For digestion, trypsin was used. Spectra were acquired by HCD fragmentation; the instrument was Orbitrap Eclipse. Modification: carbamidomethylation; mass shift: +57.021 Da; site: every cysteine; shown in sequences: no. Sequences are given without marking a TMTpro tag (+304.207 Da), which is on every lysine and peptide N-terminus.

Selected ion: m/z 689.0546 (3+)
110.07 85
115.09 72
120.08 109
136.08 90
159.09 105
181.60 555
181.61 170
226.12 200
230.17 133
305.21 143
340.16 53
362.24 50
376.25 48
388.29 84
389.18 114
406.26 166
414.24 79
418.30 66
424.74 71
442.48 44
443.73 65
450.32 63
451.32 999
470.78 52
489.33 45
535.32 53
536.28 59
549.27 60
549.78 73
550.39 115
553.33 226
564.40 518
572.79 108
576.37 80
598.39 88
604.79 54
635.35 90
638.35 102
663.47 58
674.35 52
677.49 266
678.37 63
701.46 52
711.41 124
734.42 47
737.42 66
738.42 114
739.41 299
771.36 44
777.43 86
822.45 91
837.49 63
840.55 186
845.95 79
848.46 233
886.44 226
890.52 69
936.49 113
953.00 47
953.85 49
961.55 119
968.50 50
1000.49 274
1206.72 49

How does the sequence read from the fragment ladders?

Given a precursor m/z of 689.0546 and a charge of 3+, the neutral mass equals 2064.142 Da.

y series, C-terminal end first, starting from the mass of water plus a proton (19.018):
y1 451.32: +432.30 = K(+304.21)
y2 564.40: +113.08 = L/I
y3 677.49: +113.09 = L/I
y4 840.55: +163.06 = Y
Difference between MH+ and the last y ion: 1224.60 = unidentified residues

b series, reading in from the N-terminus, initial value a proton (1.007):
b1 406.26: +405.25 = T with the terminal +304.21
b2 553.33: +147.07 = F
b3 739.41: +186.08 = W
b4 886.44: +147.03 = M(+15.99)
b5 1000.49: +114.05 = N

Joining the ladders at b 1000.49 and y 840.55: 225.12 = a gap consistent with P + Q

Putting the steps together: TFWM(ox)N[225.12 Da]YLLK. This is not a full sequence. Each L may be isoleucine.

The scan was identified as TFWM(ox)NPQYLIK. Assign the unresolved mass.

225.12 = PQ (calculated 225.111)
Peptide mass: 2064.136 Da (calculated).

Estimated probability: 99%
Fragment assignments:
ion	m/z
y1	451.32
y2	564.40
b3	739.41
b5	1000.49
y3	677.49
b2	553.33
b4	886.44
PQ internal	226.12
y4	840.55
b1	406.26
whole tag	305.21
a3	711.41
PQY internal	389.18
b5-CH4SO	936.49
imm. F	120.08
imm. W	159.09
b4-CH4SO	822.45
imm. Y	136.08
NPQ internal	340.16
b2-H2O	535.32